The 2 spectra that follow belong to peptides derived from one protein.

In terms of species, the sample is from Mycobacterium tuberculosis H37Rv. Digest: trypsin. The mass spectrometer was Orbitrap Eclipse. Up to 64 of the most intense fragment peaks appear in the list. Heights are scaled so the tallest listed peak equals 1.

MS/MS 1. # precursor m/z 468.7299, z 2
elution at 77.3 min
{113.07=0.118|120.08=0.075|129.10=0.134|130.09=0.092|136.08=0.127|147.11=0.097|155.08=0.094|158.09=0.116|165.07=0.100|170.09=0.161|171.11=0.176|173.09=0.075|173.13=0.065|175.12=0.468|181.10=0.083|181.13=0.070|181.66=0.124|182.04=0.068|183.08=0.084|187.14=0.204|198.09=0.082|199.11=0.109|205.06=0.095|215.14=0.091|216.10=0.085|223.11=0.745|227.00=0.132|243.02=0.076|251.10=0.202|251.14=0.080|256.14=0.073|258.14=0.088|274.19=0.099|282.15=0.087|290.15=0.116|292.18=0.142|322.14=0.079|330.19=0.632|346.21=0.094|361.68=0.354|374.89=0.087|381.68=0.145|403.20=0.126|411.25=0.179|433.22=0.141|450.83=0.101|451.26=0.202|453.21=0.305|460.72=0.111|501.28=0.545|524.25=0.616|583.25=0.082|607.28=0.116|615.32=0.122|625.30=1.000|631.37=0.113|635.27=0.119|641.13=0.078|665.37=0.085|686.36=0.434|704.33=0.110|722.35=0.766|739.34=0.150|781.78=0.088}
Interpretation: SYANPGTAR (firm)
Assignments: 136.08 [imm Y] | 158.09 [y(1)-17] | 175.12 [y(1)] | 223.11 [a(2)] | 251.10 [b(2)] | 251.14 [y(5)^2] | 322.14 [b(3)] | 501.28 [y(5)] | 615.32 [y(6)] | 686.36 [y(7)]
Looks chimeric with: GGTPTAYDR, charge 2, m/z 469.22; its peaks: 216.10 [b(3)] | 290.15 [y(2)] | 453.21 [y(3)] | 524.25 [y(4)] | 625.30 [y(5)] | 722.35 [y(6)]

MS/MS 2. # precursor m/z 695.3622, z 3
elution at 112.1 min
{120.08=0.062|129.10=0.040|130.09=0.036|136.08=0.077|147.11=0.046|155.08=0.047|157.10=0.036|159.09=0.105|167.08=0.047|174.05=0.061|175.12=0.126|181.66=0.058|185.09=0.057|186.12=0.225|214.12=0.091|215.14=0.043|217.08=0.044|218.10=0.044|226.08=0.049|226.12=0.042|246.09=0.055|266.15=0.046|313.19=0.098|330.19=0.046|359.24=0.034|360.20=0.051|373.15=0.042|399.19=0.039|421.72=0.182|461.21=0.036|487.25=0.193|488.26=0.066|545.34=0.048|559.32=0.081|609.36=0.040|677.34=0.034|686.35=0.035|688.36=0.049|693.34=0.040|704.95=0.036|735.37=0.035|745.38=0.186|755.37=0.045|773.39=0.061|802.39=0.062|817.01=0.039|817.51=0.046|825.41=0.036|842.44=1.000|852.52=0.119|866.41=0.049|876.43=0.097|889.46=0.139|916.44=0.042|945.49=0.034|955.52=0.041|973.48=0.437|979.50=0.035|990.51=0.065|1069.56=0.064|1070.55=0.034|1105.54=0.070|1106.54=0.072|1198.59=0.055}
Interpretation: NVVLDTMIENLPGEAEALR (firm)
Assignments: 155.08 [PG internal] | 175.12 [y(1)] | 186.12 [a(2)] | 214.12 [b(2)] | 217.08 [DT internal] | 313.19 [b(3)] | 359.24 [y(3)] | 421.72 [y(8)^2] | 461.21 [LDTM internal] | 559.32 [y(5)] | 688.36 [y(6)] | 745.38 [y(7)] | 755.37 [b(7)-18] | 773.39 [b(7)] | 825.41 [y(8)-17] | 842.44 [y(8)] | 955.52 [y(9)] | 1069.56 [y(10)] | 1198.59 [y(11)]

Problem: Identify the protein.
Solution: Murein polymerase (ponA2, A0A5R1Z6W3).

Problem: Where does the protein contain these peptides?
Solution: NVVLDTMIENLPGEAEALR (250-268), SYANPGTAR (492-500).

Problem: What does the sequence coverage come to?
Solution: 28 of the 810 residues, or 3%.